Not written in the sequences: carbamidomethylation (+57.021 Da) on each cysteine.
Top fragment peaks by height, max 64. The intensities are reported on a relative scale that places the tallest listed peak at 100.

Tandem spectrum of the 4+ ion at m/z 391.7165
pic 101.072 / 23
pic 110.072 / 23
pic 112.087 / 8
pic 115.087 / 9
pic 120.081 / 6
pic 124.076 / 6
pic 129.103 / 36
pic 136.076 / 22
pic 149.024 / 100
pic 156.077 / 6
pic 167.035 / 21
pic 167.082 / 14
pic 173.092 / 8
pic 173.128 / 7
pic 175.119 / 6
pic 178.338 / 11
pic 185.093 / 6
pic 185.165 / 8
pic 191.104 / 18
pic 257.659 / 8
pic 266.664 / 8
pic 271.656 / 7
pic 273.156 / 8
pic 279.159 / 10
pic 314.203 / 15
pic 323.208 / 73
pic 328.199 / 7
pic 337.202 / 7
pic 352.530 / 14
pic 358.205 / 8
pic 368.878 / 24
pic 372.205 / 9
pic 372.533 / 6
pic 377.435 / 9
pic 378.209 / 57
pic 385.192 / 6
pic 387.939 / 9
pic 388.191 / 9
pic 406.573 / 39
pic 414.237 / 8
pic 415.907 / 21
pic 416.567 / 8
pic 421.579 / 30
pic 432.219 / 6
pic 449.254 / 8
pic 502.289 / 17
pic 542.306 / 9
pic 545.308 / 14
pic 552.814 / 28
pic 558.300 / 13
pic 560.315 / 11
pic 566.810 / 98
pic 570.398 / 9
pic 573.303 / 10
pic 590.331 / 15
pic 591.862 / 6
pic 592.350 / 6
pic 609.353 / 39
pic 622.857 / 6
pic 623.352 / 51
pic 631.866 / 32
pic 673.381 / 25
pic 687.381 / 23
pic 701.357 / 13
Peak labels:
* 191.104 = y2 +TA
* 560.315 = b5
* 337.202 = b6++ +I
* 502.289 = b9++ +SSR
* 566.810 = b10++ +E
* 378.209 = b10+++
* 623.352 = b11++ +I
* 415.907 = b11+++
* 687.381 = b12++ +Q
* 173.092 = y2-H2O
* 414.237 = y4-H2O
* 542.306 = b5-H2O
* 271.656 = b5-H2O++
* 328.199 = b6-H2O++
* 372.205 = b7-NH3++
* 558.300 = b10-NH3++
* 101.072 = imm(Q)
* 112.087 = imm(R-NH3)
Peptide call: SKRSTISSREIQTA
Conf.: 90%
Mass error: -0.5 ppm; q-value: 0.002; Protein match: Histone H2B type 1-A (H2BC1, Q96A08); Cleavage: one end was not made by the enzyme; Residues the ladder does not order: S1-T5, S7-R9, T13-A14

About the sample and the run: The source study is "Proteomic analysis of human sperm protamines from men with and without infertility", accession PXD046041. Sample from Homo sapiens. Sample conditions: material: sperm; extract: acid-extracted protamines, gel bands of protamine 1 and 2. Protease for the digest: chymotrypsin. The instrument in this experiment was Orbitrap Fusion Lumos.